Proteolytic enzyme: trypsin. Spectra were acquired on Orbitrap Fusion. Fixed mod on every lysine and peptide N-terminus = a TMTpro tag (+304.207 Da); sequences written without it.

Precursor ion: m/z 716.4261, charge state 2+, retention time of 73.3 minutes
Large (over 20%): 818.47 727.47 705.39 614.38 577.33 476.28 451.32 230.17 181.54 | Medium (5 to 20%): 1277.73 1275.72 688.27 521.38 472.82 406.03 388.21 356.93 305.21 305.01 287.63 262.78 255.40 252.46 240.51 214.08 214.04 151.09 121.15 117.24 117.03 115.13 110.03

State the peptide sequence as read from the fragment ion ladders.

At charge 2+, a precursor m/z of 716.4261 gives a neutral mass of 1430.838 Da.

Start at 19.018 (water plus a proton) and follow the y series from the C-terminus:
y1 451.32: +432.30 = K(+304.21)
y2 614.38: +163.06 = Y
y3 727.47: +113.09 = L/I
Beyond the last y ion, up to the whole peptide (MH+): 704.37 = an unassigned stretch

Take a proton (1.007) as the start and read the b series from the N-terminus:
b2 476.28: +475.27 = possibly G + N, after taking off the terminal +304.21
b3 577.33: +101.05 = T
b4 705.39: +128.06 = Q
b5 818.47: +113.08 = L/I
Delta mass, final b ion to full peptide (MH+ minus water): 595.36 = possibly K(+304.21) + Y

So far the sequence reads (475.27 Da)TQLYK, with masses in place of the unread parts. Read L as L or I.

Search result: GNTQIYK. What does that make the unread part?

(+304.21)-GN weighs 475.272, for the gap of 475.27.
Whole peptide: calculated 1430.838 Da, measured 1430.838.

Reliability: firm, 99%
Fragment ions: 305.21 [intact tag] | 451.32 [y1] | 476.28 [b2] | 577.33 [b3] | 614.38 [y2] | 705.39 [b4] | 727.47 [y3] | 818.47 [b5]